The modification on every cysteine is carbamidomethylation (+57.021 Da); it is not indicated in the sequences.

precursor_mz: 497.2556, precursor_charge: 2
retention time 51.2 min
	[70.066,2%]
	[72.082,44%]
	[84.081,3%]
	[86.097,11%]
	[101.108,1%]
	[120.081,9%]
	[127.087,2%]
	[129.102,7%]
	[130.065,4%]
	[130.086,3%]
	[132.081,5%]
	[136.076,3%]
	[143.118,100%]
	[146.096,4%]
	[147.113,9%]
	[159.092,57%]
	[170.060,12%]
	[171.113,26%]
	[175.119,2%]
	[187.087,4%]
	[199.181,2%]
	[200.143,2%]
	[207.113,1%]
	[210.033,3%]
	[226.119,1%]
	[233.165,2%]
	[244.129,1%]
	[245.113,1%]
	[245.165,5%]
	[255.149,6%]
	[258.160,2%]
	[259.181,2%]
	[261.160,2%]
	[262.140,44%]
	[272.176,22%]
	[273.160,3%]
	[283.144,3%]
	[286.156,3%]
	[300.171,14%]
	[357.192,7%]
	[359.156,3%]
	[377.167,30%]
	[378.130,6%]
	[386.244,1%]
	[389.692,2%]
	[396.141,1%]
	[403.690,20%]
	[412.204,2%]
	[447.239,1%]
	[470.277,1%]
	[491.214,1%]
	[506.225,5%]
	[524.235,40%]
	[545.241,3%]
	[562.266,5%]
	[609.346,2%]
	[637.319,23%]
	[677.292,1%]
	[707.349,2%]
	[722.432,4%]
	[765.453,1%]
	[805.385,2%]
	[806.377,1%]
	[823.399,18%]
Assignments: 72.082: immonium V | 84.081: immonium K-NH3 | 86.097: immonium L/I | 101.108: immonium K | 120.081: immonium F | 129.102: y1-H2O | 130.086: y1-NH3 | 143.118: a2 | 147.113: y1 | 159.092: immonium W | 171.113: b2 | 233.165: int LF-CO | 244.129: y2-H2O | 245.113: y2-NH3 | 258.160: int VW-CO | 261.160: int LF | 262.140: y2 | 272.176: int WL-CO | 286.156: int VW | 300.171: int WL | 357.192: b3 | 359.156: y3-H2O | 377.167: y3 | 378.130: int FN(deam)D | 403.690: y6-NH3(2+) | 412.204: y6(2+) | 447.239: int WLF | 470.277: b4 | 491.214: int LFN(deam)D | 506.225: y4-H2O | 524.235: y4 | 562.266: int WLFN(deam) | 637.319: y5 | 805.385: y6-H2O | 806.377: y6-NH3 | 823.399: y6
Possible identities:
#1 AVWLFN(deam)DK: 99%
Molecular formula: C48H68N10O13 | Calculated monoisotopic mass: 992.4967 Da | Error: -0.1 ppm | Intensity explained: 86% | Protein match: Slr1590 protein (slr1590, P72968) | Organism: Synechocystis sp. | Precursor neutral mass: 992.497 Da | Stretches of unproven order: A1-V2

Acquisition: Source species: Synechocystis sp. PCC 6803 substr. GT-I. Recorded for this sample: strain: PCC 6803 substrain GT-I; material: cells; medium: BG-11; setting: turbidostat photobioreactor, artificial day-night light regime, 7% CO2. Protein digestion was performed with trypsin. The mass spectrometer used was Q Exactive HF, with HCD as the fragmentation method.